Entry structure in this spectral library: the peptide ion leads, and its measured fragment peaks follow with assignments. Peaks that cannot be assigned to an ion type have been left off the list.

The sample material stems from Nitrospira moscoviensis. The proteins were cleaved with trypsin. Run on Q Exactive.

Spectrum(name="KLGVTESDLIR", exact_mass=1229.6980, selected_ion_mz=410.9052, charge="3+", masses=[86.10,88.04,102.05,158.09,175.12,242.19,271.17,288.20,371.23,401.29,516.31,603.34,714.37], heights=[100,8,28,8,31,9,7,22,12,38,21,28,7], ann=["immonium L/I","immonium D","immonium E","y1-17","y1","b2","y2-17","y2","LGVT internal","y3","y4","y5","y6-18"])
Confidence: 0.99